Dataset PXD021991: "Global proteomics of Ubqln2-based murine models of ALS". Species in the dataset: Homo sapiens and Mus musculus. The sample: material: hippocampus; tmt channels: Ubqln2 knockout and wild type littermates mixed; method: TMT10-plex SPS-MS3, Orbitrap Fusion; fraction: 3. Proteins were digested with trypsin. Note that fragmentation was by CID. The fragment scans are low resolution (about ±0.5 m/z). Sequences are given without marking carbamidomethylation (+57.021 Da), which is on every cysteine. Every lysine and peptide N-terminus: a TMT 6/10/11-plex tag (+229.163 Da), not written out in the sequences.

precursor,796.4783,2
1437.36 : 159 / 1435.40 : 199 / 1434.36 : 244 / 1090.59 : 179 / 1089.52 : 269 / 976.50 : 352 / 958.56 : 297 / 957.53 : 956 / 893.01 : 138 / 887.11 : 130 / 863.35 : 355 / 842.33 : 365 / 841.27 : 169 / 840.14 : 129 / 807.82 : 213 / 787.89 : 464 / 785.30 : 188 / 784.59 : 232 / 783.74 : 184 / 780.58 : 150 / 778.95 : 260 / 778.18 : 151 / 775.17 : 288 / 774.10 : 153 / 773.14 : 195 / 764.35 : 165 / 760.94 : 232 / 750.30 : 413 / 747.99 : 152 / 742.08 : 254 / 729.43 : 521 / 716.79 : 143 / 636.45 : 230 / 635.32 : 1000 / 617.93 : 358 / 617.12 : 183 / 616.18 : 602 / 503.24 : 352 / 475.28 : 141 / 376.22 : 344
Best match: SSVLLLDQMK
Assignment confidence: high
Modifications: only the fixed ones
Calculated monoisotopic mass: 1590.9421 Da
Bond coverage: 5 of 9
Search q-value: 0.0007
Taxon: Mus musculus
Precursor neutral mass: 1590.942 Da
Residues whose order the peaks leave open: S1-V3, Q8-K10
Interpreted peaks:
1437.36 : 159 [n/a] / 1435.40 : 199 [n/a] / 1434.36 : 244 [n/a] / 1090.59 : 179 [y7 isotope] / 1089.52 : 269 [y7] / 976.50 : 352 [y6] / 958.56 : 297 [b7 isotope] / 957.53 : 956 [b7] / 893.01 : 138 [n/a] / 887.11 : 130 [n/a] / 863.35 : 355 [y5] / 842.33 : 365 [n/a] / 841.27 : 169 [n/a] / 840.14 : 129 [n/a] / 807.82 : 213 [n/a] / 787.89 : 464 [p-H2O++] / 785.30 : 188 [n/a] / 784.59 : 232 [n/a] / 783.74 : 184 [n/a] / 780.58 : 150 [n/a] / 778.95 : 260 [n/a] / 778.18 : 151 [n/a] / 775.17 : 288 [n/a] / 774.10 : 153 [n/a] / 773.14 : 195 [n/a] / 764.35 : 165 [n/a] / 760.94 : 232 [n/a] / 750.30 : 413 [y4] / 747.99 : 152 [n/a] / 742.08 : 254 [n/a] / 729.43 : 521 [b5] / 716.79 : 143 [n/a] / 636.45 : 230 [y3 isotope] / 635.32 : 1000 [y3] / 617.93 : 358 [n/a] / 617.12 : 183 [b4 isotope] / 616.18 : 602 [b4] / 503.24 : 352 [b3] / 475.28 : 141 [a3] / 376.22 : 344 [y1 or a2]